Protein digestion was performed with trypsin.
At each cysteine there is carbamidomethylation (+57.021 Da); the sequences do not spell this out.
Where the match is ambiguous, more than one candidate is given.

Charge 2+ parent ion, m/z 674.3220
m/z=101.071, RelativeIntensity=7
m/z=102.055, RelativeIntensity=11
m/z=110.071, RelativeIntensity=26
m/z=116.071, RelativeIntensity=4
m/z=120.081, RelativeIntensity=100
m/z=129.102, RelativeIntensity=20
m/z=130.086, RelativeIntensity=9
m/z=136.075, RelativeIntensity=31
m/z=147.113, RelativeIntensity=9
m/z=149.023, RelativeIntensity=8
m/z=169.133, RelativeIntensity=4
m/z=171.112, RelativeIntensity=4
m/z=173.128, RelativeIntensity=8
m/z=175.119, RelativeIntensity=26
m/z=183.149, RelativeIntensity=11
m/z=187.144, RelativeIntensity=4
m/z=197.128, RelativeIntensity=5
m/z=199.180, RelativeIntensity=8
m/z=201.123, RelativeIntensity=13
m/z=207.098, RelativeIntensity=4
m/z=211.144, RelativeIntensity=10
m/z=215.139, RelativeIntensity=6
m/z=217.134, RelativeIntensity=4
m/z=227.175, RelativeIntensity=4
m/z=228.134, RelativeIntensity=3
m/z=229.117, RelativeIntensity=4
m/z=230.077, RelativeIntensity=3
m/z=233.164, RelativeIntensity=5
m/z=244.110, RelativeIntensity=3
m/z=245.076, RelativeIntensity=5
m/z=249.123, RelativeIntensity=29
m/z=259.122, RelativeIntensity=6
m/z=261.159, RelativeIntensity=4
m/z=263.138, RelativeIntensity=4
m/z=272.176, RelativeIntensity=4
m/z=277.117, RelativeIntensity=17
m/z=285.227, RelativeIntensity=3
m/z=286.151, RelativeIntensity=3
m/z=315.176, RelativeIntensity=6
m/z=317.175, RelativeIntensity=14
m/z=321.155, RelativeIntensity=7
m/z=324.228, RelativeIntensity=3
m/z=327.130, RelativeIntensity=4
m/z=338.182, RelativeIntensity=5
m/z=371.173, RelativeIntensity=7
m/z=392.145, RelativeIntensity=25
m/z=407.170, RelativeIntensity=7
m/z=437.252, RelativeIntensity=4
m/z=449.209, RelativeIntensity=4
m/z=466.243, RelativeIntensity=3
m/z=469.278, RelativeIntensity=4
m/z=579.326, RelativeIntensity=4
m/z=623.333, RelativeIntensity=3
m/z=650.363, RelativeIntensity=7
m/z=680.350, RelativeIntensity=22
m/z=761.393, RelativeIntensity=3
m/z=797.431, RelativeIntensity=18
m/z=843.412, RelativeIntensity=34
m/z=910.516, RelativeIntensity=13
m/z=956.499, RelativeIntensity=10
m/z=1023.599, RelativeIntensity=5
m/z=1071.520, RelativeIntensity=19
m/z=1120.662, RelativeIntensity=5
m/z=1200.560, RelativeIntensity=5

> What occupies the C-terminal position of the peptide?
Arginine (R).

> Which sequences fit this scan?
FEDIYGWVYR [0.99]

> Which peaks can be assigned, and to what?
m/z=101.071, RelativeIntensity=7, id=?
m/z=102.055, RelativeIntensity=11, id=imm. E
m/z=110.071, RelativeIntensity=26, id=?
m/z=116.071, RelativeIntensity=4, id=?
m/z=120.081, RelativeIntensity=100, id=imm. F
m/z=129.102, RelativeIntensity=20, id=?
m/z=130.086, RelativeIntensity=9, id=?
m/z=136.075, RelativeIntensity=31, id=imm. Y
m/z=147.113, RelativeIntensity=9, id=?
m/z=149.023, RelativeIntensity=8, id=?
m/z=169.133, RelativeIntensity=4, id=?
m/z=171.112, RelativeIntensity=4, id=?
m/z=173.128, RelativeIntensity=8, id=?
m/z=175.119, RelativeIntensity=26, id=y(1)+
m/z=183.149, RelativeIntensity=11, id=?
m/z=187.144, RelativeIntensity=4, id=?
m/z=197.128, RelativeIntensity=5, id=?
m/z=199.180, RelativeIntensity=8, id=?
m/z=201.123, RelativeIntensity=13, id=DI-CO internal
m/z=207.098, RelativeIntensity=4, id=?
m/z=211.144, RelativeIntensity=10, id=?
m/z=215.139, RelativeIntensity=6, id=?
m/z=217.134, RelativeIntensity=4, id=?
m/z=227.175, RelativeIntensity=4, id=?
m/z=228.134, RelativeIntensity=3, id=?
m/z=229.117, RelativeIntensity=4, id=DI internal
m/z=230.077, RelativeIntensity=3, id=?
m/z=233.164, RelativeIntensity=5, id=?
m/z=244.110, RelativeIntensity=3, id=GW internal
m/z=245.076, RelativeIntensity=5, id=ED internal
m/z=249.123, RelativeIntensity=29, id=a(2)+
m/z=259.122, RelativeIntensity=6, id=?
m/z=261.159, RelativeIntensity=4, id=?
m/z=263.138, RelativeIntensity=4, id=VY internal
m/z=272.176, RelativeIntensity=4, id=?
m/z=277.117, RelativeIntensity=17, id=b(2)+
m/z=285.227, RelativeIntensity=3, id=?
m/z=286.151, RelativeIntensity=3, id=?
m/z=315.176, RelativeIntensity=6, id=?
m/z=317.175, RelativeIntensity=14, id=?
m/z=321.155, RelativeIntensity=7, id=y(2)-NH3+
m/z=324.228, RelativeIntensity=3, id=?
m/z=327.130, RelativeIntensity=4, id=?
m/z=338.182, RelativeIntensity=5, id=y(2)+
m/z=371.173, RelativeIntensity=7, id=?
m/z=392.145, RelativeIntensity=25, id=b(3)+
m/z=407.170, RelativeIntensity=7, id=YGW internal
m/z=437.252, RelativeIntensity=4, id=y(3)+
m/z=449.209, RelativeIntensity=4, id=?
m/z=466.243, RelativeIntensity=3, id=?
m/z=469.278, RelativeIntensity=4, id=?
m/z=579.326, RelativeIntensity=4, id=?
m/z=623.333, RelativeIntensity=3, id=y(4)+
m/z=650.363, RelativeIntensity=7, id=?
m/z=680.350, RelativeIntensity=22, id=y(5)+
m/z=761.393, RelativeIntensity=3, id=?
m/z=797.431, RelativeIntensity=18, id=?
m/z=843.412, RelativeIntensity=34, id=y(6)+
m/z=910.516, RelativeIntensity=13, id=?
m/z=956.499, RelativeIntensity=10, id=y(7)+
m/z=1023.599, RelativeIntensity=5, id=?
m/z=1071.520, RelativeIntensity=19, id=y(8)+
m/z=1120.662, RelativeIntensity=5, id=?
m/z=1200.560, RelativeIntensity=5, id=y(9)+

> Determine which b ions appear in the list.
b2 and b3.

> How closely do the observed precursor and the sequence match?
Error in ppm: -0.1 (calculated m/z 674.3220).

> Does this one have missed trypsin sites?
Zero missed sites.

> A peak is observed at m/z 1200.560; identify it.
m/z 1200.560: y(9)+, the last 9 residues (EDIYGWVYR), charge 1+.